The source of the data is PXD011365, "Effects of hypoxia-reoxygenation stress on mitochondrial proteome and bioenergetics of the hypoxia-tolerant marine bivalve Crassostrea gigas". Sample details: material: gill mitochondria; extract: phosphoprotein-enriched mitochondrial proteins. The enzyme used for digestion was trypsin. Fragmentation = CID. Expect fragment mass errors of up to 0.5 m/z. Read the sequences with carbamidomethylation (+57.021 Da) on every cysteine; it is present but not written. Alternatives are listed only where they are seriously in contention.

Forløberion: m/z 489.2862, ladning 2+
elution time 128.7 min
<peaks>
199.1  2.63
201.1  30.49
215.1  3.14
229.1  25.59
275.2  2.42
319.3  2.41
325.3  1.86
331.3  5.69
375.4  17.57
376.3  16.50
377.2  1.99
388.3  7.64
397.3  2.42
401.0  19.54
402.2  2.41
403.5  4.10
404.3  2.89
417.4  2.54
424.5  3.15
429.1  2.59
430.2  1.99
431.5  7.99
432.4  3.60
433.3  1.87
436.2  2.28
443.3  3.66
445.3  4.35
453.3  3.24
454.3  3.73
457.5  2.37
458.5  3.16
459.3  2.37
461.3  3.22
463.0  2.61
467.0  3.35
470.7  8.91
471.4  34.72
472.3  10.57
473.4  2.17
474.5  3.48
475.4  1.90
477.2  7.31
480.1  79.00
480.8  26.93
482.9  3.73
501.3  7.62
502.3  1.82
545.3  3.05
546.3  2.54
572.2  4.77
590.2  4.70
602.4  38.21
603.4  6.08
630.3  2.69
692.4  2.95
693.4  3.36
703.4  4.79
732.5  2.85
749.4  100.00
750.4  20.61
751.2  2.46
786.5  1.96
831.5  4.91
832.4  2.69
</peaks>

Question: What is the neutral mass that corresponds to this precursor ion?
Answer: Mass (neutral) 976.558 Da, computed as (m/z − 1.00728) × 2.

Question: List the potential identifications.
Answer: DLFTLLQK (99%)

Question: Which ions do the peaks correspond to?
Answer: {"275.2": "y2", "388.3": "y3", "501.3": "y4", "602.4": "y5", "749.4": "y6", "375.4": "y6++", "229.1": "b2", "477.2": "b4", "703.4": "b6", "831.5": "b7", "572.2": "b5-H2O", "201.1": "a2", "480.1": "p-H2O++", "502.3": "y4 M+1", "603.4": "y5 M+1", "750.4": "y6 M+1", "832.4": "b7 M+1"}

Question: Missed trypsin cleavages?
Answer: Missed cleavages: none.

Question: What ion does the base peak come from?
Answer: The peak at m/z 749.4 comes from y6, that is, the last 6 residues (FTLLQK), charge 1+.

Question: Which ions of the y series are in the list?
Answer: y2, y3, y4, y5 and y6.

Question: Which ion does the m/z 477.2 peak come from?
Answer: Assignment for m/z 477.2: b4, i.e. the first 4 residues (DLFT), charge 1+.